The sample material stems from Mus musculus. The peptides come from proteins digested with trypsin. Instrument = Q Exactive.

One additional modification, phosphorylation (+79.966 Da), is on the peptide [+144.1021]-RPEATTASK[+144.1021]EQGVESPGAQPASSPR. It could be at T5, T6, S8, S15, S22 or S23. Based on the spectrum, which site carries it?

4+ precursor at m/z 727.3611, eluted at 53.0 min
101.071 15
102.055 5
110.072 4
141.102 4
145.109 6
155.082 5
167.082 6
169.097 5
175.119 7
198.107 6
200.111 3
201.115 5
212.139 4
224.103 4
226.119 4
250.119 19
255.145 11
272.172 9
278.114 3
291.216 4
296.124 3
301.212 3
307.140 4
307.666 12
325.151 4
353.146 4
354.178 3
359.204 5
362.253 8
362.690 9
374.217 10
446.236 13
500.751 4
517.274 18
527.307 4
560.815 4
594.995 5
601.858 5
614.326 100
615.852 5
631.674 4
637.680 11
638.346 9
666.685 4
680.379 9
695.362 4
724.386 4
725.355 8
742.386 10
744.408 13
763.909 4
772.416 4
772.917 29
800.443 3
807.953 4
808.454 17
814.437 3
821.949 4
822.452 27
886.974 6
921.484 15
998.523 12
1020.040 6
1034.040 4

A fit to b11++ at 744.408, b12++ at 772.917 and b13++ at 822.452 is obtained with S15 and not with S8. Modification at S15 explains y4+ at 446.236, y5+ at 517.274 and y6+ at 614.326; modification at S22 does not. Localization to S15 is in line with y4+ at 446.236, y5+ at 517.274 and y6+ at 614.326; localization to S23 is not. The modification is placed on S15, which gives [+144.1021]-RPEATTASK[+144.1021]EQGVES[+79.9663]PGAQPASSPR.

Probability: 0.99
Peaks accounted for:
614.33 y6+
772.92 b12++
822.45 b13++
517.27 y5+
101.07 imm(Q)
921.48 b15-H3PO4++
446.24 y4+
744.41 b11++
307.67 y6++
998.52 b17-H3PO4++
255.15 y2-NH3+
742.39 y7+
680.38 b10++
362.69 y7-H2O++
272.17 y2+
725.36 y7-NH3+
175.12 y1+
886.97 b14++
145.11 intact tag
615.85 b9++
155.08 internal PG
102.06 imm(E)
169.10 internal PA
359.20 y3+
763.91 b12-H2O++
226.12 internal QP
141.10 internal PA-CO
1034.04 b18-H3PO4++
527.31 b3+
354.18 internal PGAQ
800.44 b6+
301.21 b1+